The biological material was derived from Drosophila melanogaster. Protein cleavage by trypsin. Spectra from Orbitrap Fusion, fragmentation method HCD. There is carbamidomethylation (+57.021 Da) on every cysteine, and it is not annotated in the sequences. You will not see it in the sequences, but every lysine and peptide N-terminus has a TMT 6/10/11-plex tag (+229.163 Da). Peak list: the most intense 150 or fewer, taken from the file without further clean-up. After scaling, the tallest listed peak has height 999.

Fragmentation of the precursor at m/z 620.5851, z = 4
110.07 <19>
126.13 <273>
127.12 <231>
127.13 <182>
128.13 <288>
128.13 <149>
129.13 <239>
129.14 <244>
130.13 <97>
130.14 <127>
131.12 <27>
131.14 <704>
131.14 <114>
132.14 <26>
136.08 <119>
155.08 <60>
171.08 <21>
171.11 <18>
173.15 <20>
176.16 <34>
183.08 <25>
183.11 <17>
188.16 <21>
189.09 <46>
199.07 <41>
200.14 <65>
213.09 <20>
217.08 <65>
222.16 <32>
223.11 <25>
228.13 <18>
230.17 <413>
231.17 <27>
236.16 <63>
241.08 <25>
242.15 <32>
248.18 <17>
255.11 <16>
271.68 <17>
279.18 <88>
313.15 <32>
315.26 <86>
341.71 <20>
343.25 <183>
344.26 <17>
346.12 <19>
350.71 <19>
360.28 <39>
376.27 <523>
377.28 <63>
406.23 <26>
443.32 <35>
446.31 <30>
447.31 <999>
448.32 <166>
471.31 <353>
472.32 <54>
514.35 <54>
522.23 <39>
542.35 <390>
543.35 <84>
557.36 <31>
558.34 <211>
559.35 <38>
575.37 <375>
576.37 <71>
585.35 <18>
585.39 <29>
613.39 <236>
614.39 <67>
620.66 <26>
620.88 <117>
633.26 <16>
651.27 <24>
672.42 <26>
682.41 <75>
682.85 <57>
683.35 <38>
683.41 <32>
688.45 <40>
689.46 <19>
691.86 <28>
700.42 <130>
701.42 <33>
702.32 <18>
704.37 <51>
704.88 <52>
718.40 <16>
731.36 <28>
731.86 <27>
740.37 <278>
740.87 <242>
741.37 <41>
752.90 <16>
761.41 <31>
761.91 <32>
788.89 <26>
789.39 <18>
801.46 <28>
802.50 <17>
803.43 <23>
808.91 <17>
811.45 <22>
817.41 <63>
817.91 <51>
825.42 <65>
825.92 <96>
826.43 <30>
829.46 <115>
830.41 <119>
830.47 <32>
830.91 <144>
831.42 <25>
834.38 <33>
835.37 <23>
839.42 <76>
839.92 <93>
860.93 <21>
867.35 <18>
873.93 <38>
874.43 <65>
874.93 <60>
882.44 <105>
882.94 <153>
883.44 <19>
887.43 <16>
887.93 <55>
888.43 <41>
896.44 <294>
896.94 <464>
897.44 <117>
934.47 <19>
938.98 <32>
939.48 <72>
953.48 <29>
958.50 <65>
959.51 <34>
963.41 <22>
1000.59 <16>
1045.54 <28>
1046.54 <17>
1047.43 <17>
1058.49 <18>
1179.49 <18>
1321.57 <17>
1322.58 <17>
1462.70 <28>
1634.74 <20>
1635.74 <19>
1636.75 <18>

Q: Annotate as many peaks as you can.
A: 126.13 tag reporter, 127.12 tag reporter, 127.13 tag reporter, 128.13 tag reporter, 128.13 tag reporter, 129.13 tag reporter, 129.14 tag reporter, 130.13 tag reporter, 130.14 tag reporter, 131.14 tag reporter, 131.14 tag reporter, 132.14 tag reporter M+1, 136.08 Y immonium, 189.09 internal SE-28, 199.07 internal SE-18, 200.14 internal NL-28, 213.09 internal DP, 217.08 internal SE, 228.13 internal NL, 230.17 whole tag, 231.17 whole tag M+1, 242.15 internal LQ, 313.15 internal PTN, 315.26 a1, 343.25 b1, 344.26 b1 M+1, 346.12 internal SEE, 376.27 y1, 377.28 y1 M+1, 443.32 a2, 447.31 y2, 448.32 y2 M+1, 471.31 b2, 472.32 b2 M+1, 514.35 a3, 522.23 internal SYRD, 542.35 b3, 543.35 b3 M+1, 557.36 y3-18, 558.34 y3-17, 559.35 y3-17 M+1, 575.37 y3, 576.37 y3 M+1, 585.39 a4, 613.39 b4, 614.39 b4 M+1, 672.42 a5, 682.41 b5-18, 682.85 b10^2, 683.35 b10^2 M+1, 683.41 b5-18 M+1, 688.45 y4, 689.46 y4 M+1, 700.42 b5, 701.42 b5 M+1, 731.36 b11-18^2, 731.86 b11-18^2 M+1, 740.37 b11^2, 740.87 b11^2 M+1, 741.37 b11^2 M+2, 752.90 y11-17^2, 761.41 y11^2, 761.91 y11^2 M+1, 788.89 b12^2, 789.39 b12^2 M+1, 801.46 a6, 802.50 y5, 811.45 b6-18, 829.46 b6, 830.41 b13-18^2, 830.47 b6 M+1, 830.91 b13-18^2 M+1, 831.42 b13-18^2 M+2, 839.42 b13^2, 839.92 b13^2 M+1, 887.43 b14-18^2, 887.93 b14-17^2, 888.43 b14-17^2 M+1, 896.44 b14^2, 896.94 b14^2 M+1, 897.44 b14^2 M+2, 958.50 b7, 959.51 b7 M+1, 1000.59 y7, 1045.54 b8, 1046.54 b8 M+1, 1462.70 b11-17

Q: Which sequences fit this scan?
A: LQAASEESYRDPTNLQAK, 0.99

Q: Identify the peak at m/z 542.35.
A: For m/z 542.35, the assignment is b3: the first 3 residues (LQA), charge 1+.